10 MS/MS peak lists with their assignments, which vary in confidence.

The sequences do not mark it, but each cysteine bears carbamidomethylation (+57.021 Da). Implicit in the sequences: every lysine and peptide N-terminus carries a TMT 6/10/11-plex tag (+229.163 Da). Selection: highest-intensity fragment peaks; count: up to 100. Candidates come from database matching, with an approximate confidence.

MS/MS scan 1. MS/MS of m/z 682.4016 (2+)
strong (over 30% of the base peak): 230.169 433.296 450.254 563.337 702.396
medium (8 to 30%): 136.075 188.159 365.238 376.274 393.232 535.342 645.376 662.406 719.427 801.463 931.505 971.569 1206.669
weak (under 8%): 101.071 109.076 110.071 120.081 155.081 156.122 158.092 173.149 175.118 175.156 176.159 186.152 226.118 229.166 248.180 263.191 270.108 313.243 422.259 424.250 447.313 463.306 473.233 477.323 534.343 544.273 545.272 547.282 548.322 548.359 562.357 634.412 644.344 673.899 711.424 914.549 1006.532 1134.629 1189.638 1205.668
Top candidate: not identified

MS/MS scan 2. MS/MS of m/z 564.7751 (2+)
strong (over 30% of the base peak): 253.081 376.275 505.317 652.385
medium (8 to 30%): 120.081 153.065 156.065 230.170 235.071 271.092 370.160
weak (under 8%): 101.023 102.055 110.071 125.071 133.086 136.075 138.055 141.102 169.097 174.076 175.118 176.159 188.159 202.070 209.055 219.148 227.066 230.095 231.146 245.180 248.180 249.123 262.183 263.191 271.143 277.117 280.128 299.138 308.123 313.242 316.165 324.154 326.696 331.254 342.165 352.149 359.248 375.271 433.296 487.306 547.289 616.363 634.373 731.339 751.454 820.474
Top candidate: unassigned

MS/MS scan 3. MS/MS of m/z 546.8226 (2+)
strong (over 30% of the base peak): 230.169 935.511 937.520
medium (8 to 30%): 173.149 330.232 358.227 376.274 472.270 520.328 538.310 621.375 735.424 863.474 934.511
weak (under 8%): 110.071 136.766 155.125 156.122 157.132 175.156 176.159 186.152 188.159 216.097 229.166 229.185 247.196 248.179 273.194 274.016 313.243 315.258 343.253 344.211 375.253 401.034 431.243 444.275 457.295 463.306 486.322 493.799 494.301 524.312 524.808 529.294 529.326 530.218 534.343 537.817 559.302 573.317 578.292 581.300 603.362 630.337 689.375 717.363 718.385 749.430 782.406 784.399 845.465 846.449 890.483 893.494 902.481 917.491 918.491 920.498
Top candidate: unidentified

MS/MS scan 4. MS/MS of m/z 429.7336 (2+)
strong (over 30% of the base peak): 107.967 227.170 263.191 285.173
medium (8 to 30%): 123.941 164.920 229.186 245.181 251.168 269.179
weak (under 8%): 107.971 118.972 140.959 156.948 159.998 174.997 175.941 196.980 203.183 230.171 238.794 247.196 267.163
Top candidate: unassigned

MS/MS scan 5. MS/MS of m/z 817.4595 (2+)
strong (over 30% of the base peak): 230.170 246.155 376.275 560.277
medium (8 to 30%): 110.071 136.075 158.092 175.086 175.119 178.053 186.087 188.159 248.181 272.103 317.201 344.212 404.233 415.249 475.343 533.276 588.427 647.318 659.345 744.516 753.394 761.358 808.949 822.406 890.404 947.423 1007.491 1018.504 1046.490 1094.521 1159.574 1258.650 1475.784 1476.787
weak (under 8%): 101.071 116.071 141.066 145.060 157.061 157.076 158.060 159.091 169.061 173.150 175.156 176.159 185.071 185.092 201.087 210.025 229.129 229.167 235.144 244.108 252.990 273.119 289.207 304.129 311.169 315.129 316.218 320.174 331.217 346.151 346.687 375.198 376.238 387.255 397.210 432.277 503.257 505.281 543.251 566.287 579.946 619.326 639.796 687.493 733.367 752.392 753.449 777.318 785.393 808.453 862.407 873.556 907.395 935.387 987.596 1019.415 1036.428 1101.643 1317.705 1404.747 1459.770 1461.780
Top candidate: no peptide assigned

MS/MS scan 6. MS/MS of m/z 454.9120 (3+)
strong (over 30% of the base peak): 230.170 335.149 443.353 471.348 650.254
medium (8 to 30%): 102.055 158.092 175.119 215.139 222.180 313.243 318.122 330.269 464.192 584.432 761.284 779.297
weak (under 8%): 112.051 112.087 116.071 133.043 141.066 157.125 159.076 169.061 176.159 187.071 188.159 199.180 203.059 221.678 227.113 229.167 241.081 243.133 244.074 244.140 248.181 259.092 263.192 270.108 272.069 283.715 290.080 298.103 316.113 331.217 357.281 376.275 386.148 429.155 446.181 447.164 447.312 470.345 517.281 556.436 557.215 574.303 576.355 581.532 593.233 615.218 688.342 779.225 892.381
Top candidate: no reliable match

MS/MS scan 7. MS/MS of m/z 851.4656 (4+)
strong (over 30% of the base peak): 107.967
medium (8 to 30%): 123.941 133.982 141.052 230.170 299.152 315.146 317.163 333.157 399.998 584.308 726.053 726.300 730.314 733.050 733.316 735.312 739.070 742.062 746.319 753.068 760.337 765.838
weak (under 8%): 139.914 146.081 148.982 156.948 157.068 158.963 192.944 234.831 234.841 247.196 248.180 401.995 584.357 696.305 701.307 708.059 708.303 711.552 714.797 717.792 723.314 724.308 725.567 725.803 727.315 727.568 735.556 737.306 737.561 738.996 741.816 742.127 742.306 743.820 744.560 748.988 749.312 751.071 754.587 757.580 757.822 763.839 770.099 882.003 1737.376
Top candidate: no peptide assigned

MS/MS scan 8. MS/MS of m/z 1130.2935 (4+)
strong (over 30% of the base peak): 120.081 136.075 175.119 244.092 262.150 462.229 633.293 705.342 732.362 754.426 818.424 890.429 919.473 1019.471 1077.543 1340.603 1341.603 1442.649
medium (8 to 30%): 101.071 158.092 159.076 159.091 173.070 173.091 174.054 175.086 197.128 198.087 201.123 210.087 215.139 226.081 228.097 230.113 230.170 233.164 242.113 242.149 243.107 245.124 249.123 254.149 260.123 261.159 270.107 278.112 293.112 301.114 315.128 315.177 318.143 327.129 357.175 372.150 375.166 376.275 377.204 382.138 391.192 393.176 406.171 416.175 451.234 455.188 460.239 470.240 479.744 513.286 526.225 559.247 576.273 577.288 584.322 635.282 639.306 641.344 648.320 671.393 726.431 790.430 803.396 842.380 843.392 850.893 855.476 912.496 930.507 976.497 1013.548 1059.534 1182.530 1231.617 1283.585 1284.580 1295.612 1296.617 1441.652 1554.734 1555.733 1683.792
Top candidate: no reliable match

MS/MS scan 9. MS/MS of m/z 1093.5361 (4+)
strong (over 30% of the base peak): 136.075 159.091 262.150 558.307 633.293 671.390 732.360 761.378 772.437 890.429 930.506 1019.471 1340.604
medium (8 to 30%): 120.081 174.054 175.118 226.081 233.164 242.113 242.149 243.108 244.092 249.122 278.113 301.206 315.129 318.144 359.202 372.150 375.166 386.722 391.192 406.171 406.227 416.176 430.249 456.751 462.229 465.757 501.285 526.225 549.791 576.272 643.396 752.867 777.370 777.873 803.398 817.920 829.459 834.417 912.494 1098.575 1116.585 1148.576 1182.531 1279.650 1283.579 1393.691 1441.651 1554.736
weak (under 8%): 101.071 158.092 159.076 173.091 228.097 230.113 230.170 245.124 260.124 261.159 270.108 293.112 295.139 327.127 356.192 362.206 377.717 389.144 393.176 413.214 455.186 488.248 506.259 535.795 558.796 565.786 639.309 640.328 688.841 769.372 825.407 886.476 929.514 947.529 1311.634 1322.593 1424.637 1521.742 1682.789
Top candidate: unknown

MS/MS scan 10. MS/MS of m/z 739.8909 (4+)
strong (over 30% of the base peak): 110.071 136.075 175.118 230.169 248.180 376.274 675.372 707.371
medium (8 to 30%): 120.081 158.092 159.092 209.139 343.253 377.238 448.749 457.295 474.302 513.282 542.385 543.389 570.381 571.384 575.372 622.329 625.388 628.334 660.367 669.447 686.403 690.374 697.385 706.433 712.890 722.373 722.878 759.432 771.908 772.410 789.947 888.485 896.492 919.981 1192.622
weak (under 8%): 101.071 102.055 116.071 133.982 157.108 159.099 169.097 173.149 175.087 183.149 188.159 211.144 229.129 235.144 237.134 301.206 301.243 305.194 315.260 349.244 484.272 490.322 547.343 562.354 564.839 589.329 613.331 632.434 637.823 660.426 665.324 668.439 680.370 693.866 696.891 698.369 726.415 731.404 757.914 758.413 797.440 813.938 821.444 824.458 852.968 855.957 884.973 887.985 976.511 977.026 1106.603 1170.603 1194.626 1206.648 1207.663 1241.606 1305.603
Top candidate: none found

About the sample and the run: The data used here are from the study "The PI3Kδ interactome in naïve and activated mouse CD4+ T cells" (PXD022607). Sample origin: Mus musculus. Recorded for this sample: material: CD4+ T cell blasts; extract: streptavidin affinity purification; mixed: p110δ-AviTag vs control pull-down, unstimulated vs TCR-stimulated. Proteins were cut into peptides with trypsin. Recorded with HCD fragmentation (instrument: Q Exactive Plus).